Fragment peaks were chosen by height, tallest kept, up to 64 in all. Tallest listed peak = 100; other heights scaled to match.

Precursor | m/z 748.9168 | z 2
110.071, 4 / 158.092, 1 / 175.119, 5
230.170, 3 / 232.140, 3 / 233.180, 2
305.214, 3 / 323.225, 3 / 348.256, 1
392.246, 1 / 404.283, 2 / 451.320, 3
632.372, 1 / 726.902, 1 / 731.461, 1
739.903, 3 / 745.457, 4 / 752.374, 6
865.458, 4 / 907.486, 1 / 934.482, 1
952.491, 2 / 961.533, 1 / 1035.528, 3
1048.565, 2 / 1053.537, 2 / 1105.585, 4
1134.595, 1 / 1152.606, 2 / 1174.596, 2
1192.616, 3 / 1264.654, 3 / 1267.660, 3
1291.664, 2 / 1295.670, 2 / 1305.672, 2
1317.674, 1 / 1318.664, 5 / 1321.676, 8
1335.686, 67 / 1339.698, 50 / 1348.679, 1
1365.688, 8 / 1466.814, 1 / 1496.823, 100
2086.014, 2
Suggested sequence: (tmtpro)-SGSSELSTVIGR (fairly high)
Cleavages seen: 10 of 11; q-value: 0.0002; Observed mass: 1495.819 Da; Stretches of unproven order: S4-E5
Peak assignments: 158.092 = y1-NH3; 175.119 = y1; 232.140 = y2; 305.214 = intact tag; 392.246 = b1; 632.372 = y6; 739.903 = precursor-H2O++; 745.457 = y7; 752.374 = b5; 865.458 = b6; 934.482 = b7-H2O; 952.491 = b7; 961.533 = y9; 1035.528 = b8-H2O; 1048.565 = y10; 1053.537 = b8; 1105.585 = y11; 1134.595 = b9-H2O; 1152.606 = b9; 1496.823 = precursor

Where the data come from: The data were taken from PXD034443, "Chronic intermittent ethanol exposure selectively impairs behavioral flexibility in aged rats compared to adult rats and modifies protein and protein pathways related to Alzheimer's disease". Sample from Rattus norvegicus. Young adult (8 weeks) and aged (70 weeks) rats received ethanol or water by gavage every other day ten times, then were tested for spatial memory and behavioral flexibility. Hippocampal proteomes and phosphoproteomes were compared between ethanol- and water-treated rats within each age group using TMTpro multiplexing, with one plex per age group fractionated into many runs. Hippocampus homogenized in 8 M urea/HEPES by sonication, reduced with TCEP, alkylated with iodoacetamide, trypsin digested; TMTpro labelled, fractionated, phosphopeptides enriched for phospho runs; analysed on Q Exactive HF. Recorded for this sample: material: hippocampus; time: aged (70 weeks old at start); tmt mix: ethanol gavage and water gavage rats; fraction: 22. Digested with trypsin. Recorded on Q Exactive HF.